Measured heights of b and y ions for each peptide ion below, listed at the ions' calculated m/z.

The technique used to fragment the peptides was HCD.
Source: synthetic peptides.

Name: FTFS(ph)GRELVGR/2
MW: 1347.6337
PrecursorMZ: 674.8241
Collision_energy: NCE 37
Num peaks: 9
175.119 999 y1+
232.140 420 y2+
249.123 450 b2+
331.209 260 y3+
365.222 60 y6++
393.733 589 y7++
444.293 450 y4+
573.336 470 y5+
601.290 20 y10++

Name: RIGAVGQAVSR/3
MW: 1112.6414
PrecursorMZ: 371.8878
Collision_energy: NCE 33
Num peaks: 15
175.119 370 y1+
181.113 20 y3++
216.632 10 y4++
262.151 330 y2+
270.192 20 b2+
327.214 100 b3+
361.219 350 y3+
398.251 999 b4+
432.257 619 y4+
497.319 300 b5+
554.341 270 b6+
560.315 90 y5+
617.337 210 y6+
682.399 130 b7+
753.437 20 b8+

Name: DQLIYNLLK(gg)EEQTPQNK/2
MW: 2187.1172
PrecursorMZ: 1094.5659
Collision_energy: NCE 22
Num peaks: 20
244.093 120 b2+
261.156 70 y2+
357.177 410 b3+
470.261 370 b4+
486.267 999 y4+
587.315 370 y5+
633.324 140 b5+
715.373 100 y6+
844.416 220 y7+
859.939 150 y13++
860.451 470 b7+
916.481 300 y14++
973.023 130 y15++
1037.052 110 y16++
1215.596 420 y9+
1328.680 230 y10+
1441.765 110 y11+
1555.807 150 y12+
1601.817 120 b12+
1718.871 120 y13+

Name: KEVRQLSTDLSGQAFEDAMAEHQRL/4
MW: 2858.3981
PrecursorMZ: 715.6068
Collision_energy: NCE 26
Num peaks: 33
416.262 272 y3+
421.248 182 b7++
442.724 91 y7++
471.772 91 b8++
478.243 182 y8++
529.285 999 b9++
535.756 91 y9++
553.320 272 y4+
585.828 726 b10++
600.277 182 y10++
629.344 454 b11++
657.854 182 b12++
673.812 545 y11++
682.363 272 y5+
709.330 818 y12++
721.884 454 b13++
753.400 363 y6+
757.402 454 b14++
773.359 182 y13++
801.870 726 y14++
830.936 91 b15++
845.386 908 y15++
868.094 182 y23+++
884.441 182 y7+
901.928 363 y16++
911.108 454 y24+++
952.971 182 b17++
955.478 91 y8+
959.442 182 y17++
988.490 182 b18++
1057.564 182 b9+
1070.505 91 y9+
1199.547 91 y10+

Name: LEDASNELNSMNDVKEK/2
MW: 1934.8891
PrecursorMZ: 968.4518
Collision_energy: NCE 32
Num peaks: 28
147.113 200 y1+
243.134 542 b2+
276.155 457 y2+
358.161 956 b3+
404.250 785 y3+
429.198 257 b4+
503.319 571 y4+
516.230 128 b5+
589.298 14 y10++
618.346 257 y5+
630.273 128 b6+
710.840 100 y12++
732.389 371 y6+
754.357 171 y13++
759.316 328 b7+
789.875 185 y14++
847.388 300 y15++
863.429 400 y7+
872.400 86 b8+
911.910 86 y16++
950.461 657 y8+
986.443 71 b9+
1064.504 999 y9+
1073.475 29 b10+
1177.588 742 y10+
1306.631 257 y11+
1420.674 214 y12+
1507.706 171 y13+

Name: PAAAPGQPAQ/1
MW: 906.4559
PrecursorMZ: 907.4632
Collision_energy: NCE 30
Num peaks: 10
147.076 60 y1+
169.097 70 b2+
218.114 80 y2+
240.134 200 b3+
311.171 350 b4+
315.166 859 y3+
465.246 70 b6+
593.304 619 b7+
597.299 999 y6+
668.336 130 y7+

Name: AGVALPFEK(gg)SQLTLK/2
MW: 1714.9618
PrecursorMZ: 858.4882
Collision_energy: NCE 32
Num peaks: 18
147.113 50 y1+
228.134 380 b3+
260.197 40 y2+
299.171 460 b4+
361.245 60 y3+
412.255 80 b5+
474.329 20 y4+
602.387 30 y5+
604.338 20 y9++
652.864 480 y10++
689.419 120 y6+
709.406 70 y11++
931.557 80 y7+
1060.600 90 y8+
1207.668 70 y9+
1304.721 999 y10+
1417.805 60 y11+
1488.842 30 y12+

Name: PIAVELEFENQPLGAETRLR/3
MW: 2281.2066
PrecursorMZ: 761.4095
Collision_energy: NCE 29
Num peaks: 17
175.119 50 y1+
211.144 250 b2+
282.181 287 b3+
381.250 75 b4+
506.799 25 y9++
510.292 75 b5+
627.849 75 y11++
692.371 37 y12++
765.905 212 y13++
802.453 25 y7+
830.426 275 y14++
886.968 300 y15++
951.489 450 y16++
1001.024 350 y17++
1036.542 999 y18++
1093.084 162 y19++
1142.573 12 b10+